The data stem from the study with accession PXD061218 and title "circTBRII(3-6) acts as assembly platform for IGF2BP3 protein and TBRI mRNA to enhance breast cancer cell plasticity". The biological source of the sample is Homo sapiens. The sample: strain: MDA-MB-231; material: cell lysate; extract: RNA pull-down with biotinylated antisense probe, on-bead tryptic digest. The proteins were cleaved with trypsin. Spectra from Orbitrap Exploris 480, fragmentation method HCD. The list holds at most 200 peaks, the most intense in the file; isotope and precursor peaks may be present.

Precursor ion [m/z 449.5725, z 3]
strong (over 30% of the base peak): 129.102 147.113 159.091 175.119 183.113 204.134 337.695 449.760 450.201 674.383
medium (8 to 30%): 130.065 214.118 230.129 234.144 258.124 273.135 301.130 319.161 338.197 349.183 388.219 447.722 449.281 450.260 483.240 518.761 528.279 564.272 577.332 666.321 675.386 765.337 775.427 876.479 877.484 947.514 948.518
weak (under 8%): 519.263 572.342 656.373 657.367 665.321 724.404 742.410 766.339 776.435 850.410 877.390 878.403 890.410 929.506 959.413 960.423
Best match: VNWATTPSSQKK [0.99]
Modifications: none
Formula: C59H95N17O19
Monoisotopic mass: 1345.6990 Da
Mass error: -2.5 ppm
Residues whose order the peaks leave open: V1-N2, S8-K11
Identified fragments:
| m/z | ion |
|---|---|
| 129.102 | y1-H2O |
| 147.113 | y1 |
| 159.091 | immonium W |
| 214.118 | b2 |
| 230.129 | internal-WA-CO |
| 258.124 | internal-WA |
| 273.135 | internal-NW-CO |
| 301.130 | internal-NW |
| 337.695 | y6++ |
| 338.197 | y6++ 13C |
| 388.219 | y7++ |
| 528.279 | internal-PSSQK |
| 577.332 | y5 |
| 656.373 | y6-H2O |
| 674.383 | y6 |
| 675.386 | y6 13C |
| 775.427 | y7 |
| 776.435 | y7 13C |
| 876.479 | y8 |
| 877.484 | y8 13C |
| 929.506 | y9-H2O |
| 947.514 | y9 |
| 948.518 | y9 13C |